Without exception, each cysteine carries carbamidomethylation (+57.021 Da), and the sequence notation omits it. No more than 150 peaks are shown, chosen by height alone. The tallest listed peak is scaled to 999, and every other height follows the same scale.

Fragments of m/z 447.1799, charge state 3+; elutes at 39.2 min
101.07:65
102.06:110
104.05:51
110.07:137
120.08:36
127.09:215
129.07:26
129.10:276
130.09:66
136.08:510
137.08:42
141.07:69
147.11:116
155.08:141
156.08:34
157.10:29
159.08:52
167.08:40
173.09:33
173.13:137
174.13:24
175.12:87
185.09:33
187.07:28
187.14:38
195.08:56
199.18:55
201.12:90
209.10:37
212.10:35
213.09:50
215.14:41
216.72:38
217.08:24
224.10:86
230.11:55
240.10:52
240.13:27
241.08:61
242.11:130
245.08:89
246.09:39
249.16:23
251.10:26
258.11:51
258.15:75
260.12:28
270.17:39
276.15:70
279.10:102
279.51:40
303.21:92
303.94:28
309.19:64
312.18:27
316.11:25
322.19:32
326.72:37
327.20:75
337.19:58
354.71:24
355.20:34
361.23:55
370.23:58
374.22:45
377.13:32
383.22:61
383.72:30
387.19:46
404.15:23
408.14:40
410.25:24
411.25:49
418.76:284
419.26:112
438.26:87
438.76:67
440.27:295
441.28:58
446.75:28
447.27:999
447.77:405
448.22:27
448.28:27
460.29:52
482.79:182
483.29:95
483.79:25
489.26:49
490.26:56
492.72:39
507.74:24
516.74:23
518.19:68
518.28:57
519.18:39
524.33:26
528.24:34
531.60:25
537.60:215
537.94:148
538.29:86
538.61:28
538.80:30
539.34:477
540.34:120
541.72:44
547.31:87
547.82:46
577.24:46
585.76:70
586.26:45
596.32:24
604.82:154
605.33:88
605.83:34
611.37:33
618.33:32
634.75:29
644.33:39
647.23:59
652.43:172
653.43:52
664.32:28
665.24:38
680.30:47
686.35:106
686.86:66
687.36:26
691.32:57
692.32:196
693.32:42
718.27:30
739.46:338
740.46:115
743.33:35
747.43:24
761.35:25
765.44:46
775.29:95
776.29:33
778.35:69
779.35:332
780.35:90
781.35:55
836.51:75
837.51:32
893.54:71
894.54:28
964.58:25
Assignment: ADAHS[Phospho]MELEEK - 0.80
Interpreted peaks: 147.11 (y(1)), 276.15 (y(2)), 518.28 (y(4)), 541.72 (y(8)^2), 577.24 (y(9)^2), 634.75 (y(10)^2), 187.07 (b(2)), 258.11 (b(3)), 129.10 (y(1)-18), 130.09 (y(1)-17), 258.15 (y(2)-18), 387.19 (y(3)-18), 761.35 (y(6)-17), 492.72 (y(8)-98^2), 528.24 (y(9)-98^2), 585.76 (y(10)-98^2), 240.10 (b(3)-18), 159.08 (a(2)), 230.11 (a(3)), 102.06 (imm E), 104.05 (imm M), 110.07 (imm H), 586.26 (y(10)-98^2+i)

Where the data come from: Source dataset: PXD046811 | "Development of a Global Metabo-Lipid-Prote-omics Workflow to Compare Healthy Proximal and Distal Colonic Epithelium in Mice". The sample is from Mus musculus. Sample details: genotype: wild type; health: healthy. Digestion enzyme: trypsin. Data were collected with HCD fragmentation on Q Exactive HF-X.